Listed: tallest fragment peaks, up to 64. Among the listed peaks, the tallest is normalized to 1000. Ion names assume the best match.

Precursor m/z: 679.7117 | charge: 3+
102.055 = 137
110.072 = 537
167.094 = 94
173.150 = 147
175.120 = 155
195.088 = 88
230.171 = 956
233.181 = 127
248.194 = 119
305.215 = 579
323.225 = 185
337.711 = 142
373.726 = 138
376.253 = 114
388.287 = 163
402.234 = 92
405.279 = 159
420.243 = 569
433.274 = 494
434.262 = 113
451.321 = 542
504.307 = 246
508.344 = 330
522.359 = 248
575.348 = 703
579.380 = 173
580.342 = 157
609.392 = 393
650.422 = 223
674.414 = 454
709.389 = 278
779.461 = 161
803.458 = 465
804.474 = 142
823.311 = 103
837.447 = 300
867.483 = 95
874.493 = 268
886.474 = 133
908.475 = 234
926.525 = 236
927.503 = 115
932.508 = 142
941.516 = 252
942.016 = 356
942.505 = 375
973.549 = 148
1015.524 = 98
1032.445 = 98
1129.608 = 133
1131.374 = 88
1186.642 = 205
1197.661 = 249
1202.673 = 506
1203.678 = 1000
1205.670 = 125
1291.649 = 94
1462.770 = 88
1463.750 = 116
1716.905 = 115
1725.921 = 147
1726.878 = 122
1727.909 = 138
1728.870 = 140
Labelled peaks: y1 (451.321), y2 (508.344), y3 (609.392), y4++ (373.726), y5++ (402.234), y11 (1462.770), b1 (376.253), b3 (504.307), b4 (575.348), b5 (674.414), b6 (803.458), b7 (874.493), b8 (973.549), b11 (1291.649), immonium E (102.055), immonium H (110.072), tag ion (305.215)
Rank 1: [TMTpro]-AAGAVEAVC[Carbamidomethyl]TGHTGK[TMTpro]
Confidence: 98%
Chemical formula: C74[13C]14H147N21[15N]4O27S | Matched intensity: 34% | Cleavages seen: 12 of 14 | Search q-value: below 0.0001 | Protein: Serine/threonine-protein phosphatase 6 regulatory subunit 2 (Ppp6r2, Q8R3Q2) | Taxon: Mus musculus | Neutral mass: 2036.113 Da | Order not fixed by the main ion series: A2-G3, C9-T10

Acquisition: Species of origin: Mus musculus. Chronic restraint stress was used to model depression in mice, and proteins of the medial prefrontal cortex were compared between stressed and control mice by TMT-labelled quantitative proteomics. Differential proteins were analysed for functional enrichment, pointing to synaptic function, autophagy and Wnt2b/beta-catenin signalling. Conditions of this sample: material: medial prefrontal cortex. The sample was digested using trypsin. MS used: Orbitrap Fusion Lumos.